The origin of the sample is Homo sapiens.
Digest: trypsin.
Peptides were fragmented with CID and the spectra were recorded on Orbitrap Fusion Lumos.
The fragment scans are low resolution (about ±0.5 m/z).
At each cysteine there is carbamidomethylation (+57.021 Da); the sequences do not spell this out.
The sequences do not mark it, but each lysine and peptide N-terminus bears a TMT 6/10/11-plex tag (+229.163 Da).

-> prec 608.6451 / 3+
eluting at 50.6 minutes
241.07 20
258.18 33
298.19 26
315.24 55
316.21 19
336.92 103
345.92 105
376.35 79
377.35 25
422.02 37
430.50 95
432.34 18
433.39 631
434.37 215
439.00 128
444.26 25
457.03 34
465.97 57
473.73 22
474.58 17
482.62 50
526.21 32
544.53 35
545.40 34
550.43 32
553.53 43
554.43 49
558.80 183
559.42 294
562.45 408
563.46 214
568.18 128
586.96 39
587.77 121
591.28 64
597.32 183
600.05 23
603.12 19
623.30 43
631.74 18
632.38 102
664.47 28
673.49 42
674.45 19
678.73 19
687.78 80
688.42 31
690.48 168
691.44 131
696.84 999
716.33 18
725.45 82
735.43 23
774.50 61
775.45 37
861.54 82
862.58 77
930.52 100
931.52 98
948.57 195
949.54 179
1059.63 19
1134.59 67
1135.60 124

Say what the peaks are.
y1 +K at 376.35 | y2 +G at 433.39 | y3 +E at 562.45 | y4 +Q at 690.48 | y4 2+ at 345.92 | y5 2+ +W at 439.00 | y6 2+ +S at 482.62 | b2 +VD at 444.26 | b5 +SDQ at 774.50 | b6 +S at 861.54 | b7 +S at 948.57 | b8 +W at 1134.59 | b8 2+ at 568.18 | y4-NH3 at 673.49 | b7-H2O at 930.52 | b7-H2O 2+ at 465.97 | b8-H2O 2+ at 558.80 | y1 M+1 at 377.35 | y2 M+1 at 434.37 | y4-NH3 M+1 at 674.45 | b5 M+1 at 775.45

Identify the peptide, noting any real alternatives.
{"VDSDQSSWQEGK": "99%"}

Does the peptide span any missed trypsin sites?
The peptide contains none.

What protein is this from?
DNA nucleotidylexotransferase (DNTT, P04053), residues 414 to 425.